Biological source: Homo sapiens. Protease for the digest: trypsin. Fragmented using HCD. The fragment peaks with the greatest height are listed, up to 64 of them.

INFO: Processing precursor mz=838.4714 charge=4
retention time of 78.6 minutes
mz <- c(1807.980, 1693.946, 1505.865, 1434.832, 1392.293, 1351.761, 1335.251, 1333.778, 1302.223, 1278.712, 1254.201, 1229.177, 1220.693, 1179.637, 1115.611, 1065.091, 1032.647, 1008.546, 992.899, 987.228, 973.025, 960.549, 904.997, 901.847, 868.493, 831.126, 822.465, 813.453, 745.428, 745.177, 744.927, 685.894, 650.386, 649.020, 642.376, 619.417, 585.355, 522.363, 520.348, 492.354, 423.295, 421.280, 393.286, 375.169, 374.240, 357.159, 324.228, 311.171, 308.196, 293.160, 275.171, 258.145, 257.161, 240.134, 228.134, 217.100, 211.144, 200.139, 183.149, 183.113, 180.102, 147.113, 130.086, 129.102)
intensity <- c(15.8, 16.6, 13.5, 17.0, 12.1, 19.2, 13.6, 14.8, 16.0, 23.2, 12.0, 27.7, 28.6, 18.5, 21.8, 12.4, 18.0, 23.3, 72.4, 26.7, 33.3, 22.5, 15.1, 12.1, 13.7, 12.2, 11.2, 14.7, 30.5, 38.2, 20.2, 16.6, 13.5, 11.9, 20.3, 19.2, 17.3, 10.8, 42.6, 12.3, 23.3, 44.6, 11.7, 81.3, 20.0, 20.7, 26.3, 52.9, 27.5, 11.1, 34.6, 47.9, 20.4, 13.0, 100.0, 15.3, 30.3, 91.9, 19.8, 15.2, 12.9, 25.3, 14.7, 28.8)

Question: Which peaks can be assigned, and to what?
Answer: 129.10: y1-H2O; 130.09: y1-NH3; 147.11: y1; 183.15: internal-PL-CO; 200.14: a2; 211.14: internal-PL; 228.13: b2; 257.16: y2-H2O; 258.15: y2-NH3; 275.17: y2; 308.20: internal-PPL; 311.17: b3-CH4SO; 324.23: internal-PLL; 357.16: b3-H2O; 374.24: y3; 375.17: b3; 421.28: internal-PPLL; 423.30: internal-PLLV; 520.35: internal-PPLLV; 522.36: internal-PLLVV; 619.42: internal-PPLLVV; 649.02: y17(3+); 650.39: y5; 744.93: y13-NH3(2+); 745.43: y13-NH3(2+) iso1; 822.47: parent-CH4SO(4+); 960.55: y26(3+); 973.03: y17(2+); 992.90: y27(3+); 1008.55: y18(2+); 1065.09: y19(2+); 1115.61: y20(2+); 1179.64: y21(2+); 1220.69: y10; 1229.18: y22(2+); 1278.71: y23(2+); 1333.78: y11; 1335.25: y24(2+); 1434.83: y12; 1505.87: y13; 1693.95: y15; 1807.98: y16

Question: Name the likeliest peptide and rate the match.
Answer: NLM(ox)PPLLVVQTLAHNSTATLSVIRDYLVQK
Assignment confidence: 99%